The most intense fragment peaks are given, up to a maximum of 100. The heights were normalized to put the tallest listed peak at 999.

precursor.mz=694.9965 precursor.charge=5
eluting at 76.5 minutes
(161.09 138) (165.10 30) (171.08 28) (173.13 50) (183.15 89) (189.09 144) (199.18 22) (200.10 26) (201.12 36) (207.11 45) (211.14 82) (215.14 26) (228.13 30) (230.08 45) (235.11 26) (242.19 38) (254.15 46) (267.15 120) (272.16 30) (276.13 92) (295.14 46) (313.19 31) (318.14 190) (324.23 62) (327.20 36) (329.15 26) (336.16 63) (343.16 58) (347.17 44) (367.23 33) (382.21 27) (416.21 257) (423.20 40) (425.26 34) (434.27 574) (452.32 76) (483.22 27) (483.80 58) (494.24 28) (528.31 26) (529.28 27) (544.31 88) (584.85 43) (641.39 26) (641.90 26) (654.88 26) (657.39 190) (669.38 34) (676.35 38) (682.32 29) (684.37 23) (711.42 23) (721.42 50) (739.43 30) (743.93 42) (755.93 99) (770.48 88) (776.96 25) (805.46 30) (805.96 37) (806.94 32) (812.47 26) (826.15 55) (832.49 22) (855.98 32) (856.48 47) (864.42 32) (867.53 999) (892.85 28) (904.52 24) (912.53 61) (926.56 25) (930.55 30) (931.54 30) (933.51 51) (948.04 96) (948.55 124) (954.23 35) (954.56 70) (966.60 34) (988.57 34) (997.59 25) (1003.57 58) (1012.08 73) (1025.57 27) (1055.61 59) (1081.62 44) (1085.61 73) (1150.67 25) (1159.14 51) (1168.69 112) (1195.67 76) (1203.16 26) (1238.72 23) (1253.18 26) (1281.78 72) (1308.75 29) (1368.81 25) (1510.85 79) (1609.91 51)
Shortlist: {"TSFFQALSIPTKISKGTIEIINDVPILKPGDK": "confident, 99%"}
Monoisotopic mass: 3469.9436 Da; Bonds covered: 18 of 31; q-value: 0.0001
Ion assignments:
- y4, 416.21
- y5, 544.31
- y6, 657.39
- y7, 770.48
- y8, 867.53
- y8^2, 434.27
- y9, 966.60
- y9^2, 483.80
- y10, 1081.62
- y11, 1195.67
- y12, 1308.75
- y12^2, 654.88
- y13^2, 711.42
- y15^2, 832.49
- y23^2, 1238.72
- y23^3, 826.15
- y25^3, 892.85
- y26^3, 930.55
- y27^3, 954.23
- b2, 189.09
- b3, 336.16
- b4, 483.22
- b6, 682.32
- b19^2, 1025.57
- b23^2, 1253.18
- y8-H2O^2, 425.26
- b2-H2O, 171.08
- b3-H2O, 318.14
- b8-H2O, 864.42
- a2, 161.09
- internal-LS-CO, 173.13
- internal-IP-CO, 183.15
- internal-QA, 200.10
- internal-LS, 201.12
- internal-SF-CO, 207.11
- internal-IP, 211.14
- internal-TI, 215.14
- internal-IN, 228.13
- internal-ND, 230.08
- internal-SF, 235.11
- internal-KI, 242.19
- internal-ALS-H2O, 254.15
- internal-FF-CO, 267.15
- internal-ALS, 272.16
- internal-FQ, 276.13
- internal-FF, 295.14
- internal-QAL, 313.19
- internal-PIL, 324.23
- internal-PTK, 327.20
- internal-NDV, 329.15
- internal-IND, 343.16
- internal-FQA, 347.17
- internal-FFQ, 423.20
- internal-PILK, 452.32
- internal-FFQA, 494.24
- y27^3 M+1, 954.56

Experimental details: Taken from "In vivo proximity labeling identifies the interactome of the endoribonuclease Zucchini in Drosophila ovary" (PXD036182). The sample was prepared from Drosophila melanogaster. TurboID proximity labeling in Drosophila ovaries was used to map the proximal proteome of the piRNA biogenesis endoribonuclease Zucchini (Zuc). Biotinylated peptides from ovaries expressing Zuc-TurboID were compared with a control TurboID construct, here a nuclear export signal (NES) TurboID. Experimental condition: material: ovary; genotype: transgenic Zucchini-TurboID; treatment: bait: Zucchini-TurboID; extract: streptavidin-enriched biotinylated peptides. The protease used was trypsin. MS/MS on Orbitrap Eclipse, fragmentation by HCD.